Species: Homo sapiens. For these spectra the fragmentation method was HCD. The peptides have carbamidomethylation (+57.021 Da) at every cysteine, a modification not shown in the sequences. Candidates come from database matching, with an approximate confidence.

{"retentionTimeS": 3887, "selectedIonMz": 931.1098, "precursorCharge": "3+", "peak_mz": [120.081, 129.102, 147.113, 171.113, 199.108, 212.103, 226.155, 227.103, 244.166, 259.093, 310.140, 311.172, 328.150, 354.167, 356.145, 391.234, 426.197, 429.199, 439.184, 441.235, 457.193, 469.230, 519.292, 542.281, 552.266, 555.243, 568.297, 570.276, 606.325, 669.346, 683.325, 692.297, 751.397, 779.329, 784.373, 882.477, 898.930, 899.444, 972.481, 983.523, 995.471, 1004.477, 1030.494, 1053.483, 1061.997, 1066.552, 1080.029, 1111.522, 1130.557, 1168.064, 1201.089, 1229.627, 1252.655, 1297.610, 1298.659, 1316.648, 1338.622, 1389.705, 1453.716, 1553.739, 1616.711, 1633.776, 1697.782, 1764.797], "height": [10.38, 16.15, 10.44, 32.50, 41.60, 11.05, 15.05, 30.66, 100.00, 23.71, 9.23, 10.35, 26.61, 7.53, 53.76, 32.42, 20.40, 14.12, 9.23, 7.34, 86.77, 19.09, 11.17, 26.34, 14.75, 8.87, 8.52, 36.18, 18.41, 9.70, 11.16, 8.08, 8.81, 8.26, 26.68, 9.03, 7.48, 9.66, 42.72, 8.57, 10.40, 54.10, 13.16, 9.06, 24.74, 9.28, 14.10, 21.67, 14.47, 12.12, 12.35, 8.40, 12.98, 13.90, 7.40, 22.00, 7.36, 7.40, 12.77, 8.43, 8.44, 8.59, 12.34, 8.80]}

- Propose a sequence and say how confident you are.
  TPEEIVDPNVDEHSVM[Oxidation]TYLSQFPK
ID confidence: high, 99%

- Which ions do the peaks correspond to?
  120.08 imm. F; 129.10 y1-H2O; 147.11 y1; 171.11 a2; 199.11 b2; 212.10 internal PN; 226.16 y2-H2O; 227.10 internal PE; 244.17 y2; 259.09 internal EE; 310.14 b3-H2O; 311.17 internal PNV; 328.15 b3; 356.15 internal PEE; 391.23 y3; 426.20 internal VDPN; 429.20 a4; 439.18 b4-H2O; 457.19 b4; 469.23 internal PEEI; 519.29 y4; 542.28 a5; 552.27 b5-H2O; 555.24 internal PNVDE; 568.30 internal PEEIV; 570.28 b5; 606.33 y5; 669.35 b6; 683.33 internal PEEIVD; 692.30 internal PNVDEH; 784.37 b7; 882.48 y7; 898.93 y15^2; 972.48 y17-CH4SO^2; 983.52 y8; 995.47 b9; 1004.48 y17^2; 1053.48 y18-NH3^2; 1062.00 y18^2; 1066.55 y9-CH4SO; 1111.52 y19^2; 1130.56 y9; 1168.06 y20^2; 1229.63 y10; 1252.66 y11-CH4SO; 1298.66 y11-H2O; 1316.65 y11; 1453.72 y12; 1633.78 y14-CH4SO; 1697.78 y14

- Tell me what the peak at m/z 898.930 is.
  The peak at m/z 898.930 is y15^2: the last 15 residues (VDEHSVMTYLSQFPK), charge 2+.